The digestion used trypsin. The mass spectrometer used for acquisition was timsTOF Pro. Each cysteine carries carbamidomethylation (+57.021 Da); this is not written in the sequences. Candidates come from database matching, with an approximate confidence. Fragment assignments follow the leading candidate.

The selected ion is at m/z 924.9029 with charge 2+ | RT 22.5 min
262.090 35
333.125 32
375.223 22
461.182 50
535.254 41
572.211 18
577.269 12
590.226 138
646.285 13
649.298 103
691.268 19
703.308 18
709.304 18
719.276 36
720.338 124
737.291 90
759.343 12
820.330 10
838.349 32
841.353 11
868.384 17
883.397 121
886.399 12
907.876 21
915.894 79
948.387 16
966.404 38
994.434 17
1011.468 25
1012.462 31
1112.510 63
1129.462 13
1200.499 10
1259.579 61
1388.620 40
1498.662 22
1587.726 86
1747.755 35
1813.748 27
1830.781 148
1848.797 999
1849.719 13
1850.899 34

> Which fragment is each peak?
* 375.22 = y3
* 535.25 = y4
* 649.30 = y5
* 720.34 = y6
* 883.40 = y7
* 1011.47 = y8
* 1112.51 = y9
* 1259.58 = y10
* 1388.62 = y11
* 1587.73 = y13
* 1747.76 = y14
* 262.09 = b2
* 333.13 = b3
* 461.18 = b4
* 590.23 = b5
* 737.29 = b6
* 838.35 = b7
* 966.40 = b8
* 1129.46 = b9
* 1200.50 = b10
* 703.31 = y6-NH3
* 994.43 = y8-NH3
* 1498.66 = y12-H2O
* 572.21 = b5-H2O
* 719.28 = b6-H2O
* 820.33 = b7-H2O
* 948.39 = b8-H2O
* 709.30 = a6
* 915.89 = precursor-H2O 2+
* 1848.80 = precursor

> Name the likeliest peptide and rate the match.
TCAQEFTQYANCLDK
Confidence: 99%